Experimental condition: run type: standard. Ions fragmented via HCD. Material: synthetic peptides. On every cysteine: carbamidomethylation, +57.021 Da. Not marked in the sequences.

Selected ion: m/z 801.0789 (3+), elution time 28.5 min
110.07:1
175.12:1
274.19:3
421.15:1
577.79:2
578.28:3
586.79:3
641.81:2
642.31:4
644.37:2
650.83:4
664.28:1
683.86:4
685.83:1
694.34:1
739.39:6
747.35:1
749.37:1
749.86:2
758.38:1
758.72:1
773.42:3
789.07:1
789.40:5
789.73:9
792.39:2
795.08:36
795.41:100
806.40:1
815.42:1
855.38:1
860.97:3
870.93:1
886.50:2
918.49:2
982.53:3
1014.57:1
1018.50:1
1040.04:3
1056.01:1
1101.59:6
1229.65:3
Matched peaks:
mz,ion
175.12,y1 +R
274.19,y2 +V
644.37,y5 +LQE
773.42,y6 +E
886.50,y7 +L
1014.57,y8 +Q
1101.59,y9 +S
1229.65,y10 +Q
683.86,y11^2+ +H
860.97,y14^2+ +LQL
918.49,y15^2+ +D
982.53,y16^2+ +K
1040.04,y17^2+ +D
739.39,y18^3+ +H
586.79,b10^2+
650.83,b11^2+ +Q
694.34,b12^2+ +S
758.38,b13^2+ +Q
421.15,b4-NH3
664.28,b6-NH3
1018.50,b9-NH3
577.79,b10-H2O^2+
578.28,b10-NH3^2+
641.81,b11-H2O^2+
642.31,b11-NH3^2+
685.83,b12-NH3^2+
749.37,b13-H2O^2+
749.86,b13-NH3^2+
806.40,b14-NH3^2+
870.93,b15-NH3^2+
1056.01,b18-NH3^2+
795.08,precursor-H2O^3+
795.41,precursor-NH3^3+
110.07,Imm-H
Interpretation: QGHDKDLQLHQSQLELQEVR (99%)
Mods: none
Elemental formula: C101H165N33O35
Precursor error: +0.1 ppm
Explained intensity: 90%
Measured neutral mass: 2400.215 Da